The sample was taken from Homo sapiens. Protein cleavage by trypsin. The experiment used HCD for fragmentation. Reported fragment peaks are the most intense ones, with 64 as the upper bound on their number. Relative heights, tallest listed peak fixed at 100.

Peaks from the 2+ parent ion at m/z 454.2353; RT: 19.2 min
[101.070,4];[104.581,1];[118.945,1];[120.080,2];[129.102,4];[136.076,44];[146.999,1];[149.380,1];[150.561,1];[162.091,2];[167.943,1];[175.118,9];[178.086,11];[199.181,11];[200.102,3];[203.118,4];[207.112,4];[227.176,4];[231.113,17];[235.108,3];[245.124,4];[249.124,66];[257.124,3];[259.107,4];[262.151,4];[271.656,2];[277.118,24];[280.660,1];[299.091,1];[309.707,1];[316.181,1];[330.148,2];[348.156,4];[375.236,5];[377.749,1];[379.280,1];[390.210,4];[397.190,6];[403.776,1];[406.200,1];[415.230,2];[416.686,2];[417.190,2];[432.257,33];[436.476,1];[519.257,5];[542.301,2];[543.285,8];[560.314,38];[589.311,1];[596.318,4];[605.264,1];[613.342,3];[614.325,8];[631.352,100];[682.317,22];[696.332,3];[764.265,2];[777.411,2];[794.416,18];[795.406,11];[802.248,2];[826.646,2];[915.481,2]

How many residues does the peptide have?
Number of residues: 8.

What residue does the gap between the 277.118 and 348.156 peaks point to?
It works out to 71.038, which fits alanine (A) (residue mass 71.037).

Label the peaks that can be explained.
101.070 imm(Q), 136.076 imm(Y), 175.118 y1, 200.102 int AQ, 207.112 int YA-CO, 235.108 int YA, 245.124 y2-NH3, 249.124 a2, 257.124 int AQG, 259.107 b2-H2O, 262.151 y2, 271.656 y5-H2O 2+, 277.118 b2, 280.660 y5 2+, 316.181 y6 2+, 330.148 b3-H2O, 348.156 b3, 375.236 y3, 415.230 y4-NH3, 432.257 y4, 542.301 y5-H2O, 543.285 y5-NH3, 560.314 y5, 613.342 y6-H2O, 614.325 y6-NH3, 631.352 y6, 794.416 y7

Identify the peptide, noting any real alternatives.
* (ac)-AYAQGISR - 99%

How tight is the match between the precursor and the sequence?
Theoretical m/z 454.2352; mass error +0.1 ppm.

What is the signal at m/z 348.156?
The signal at m/z 348.156 is annotated b3: the first 3 residues (AYA), charge 1+.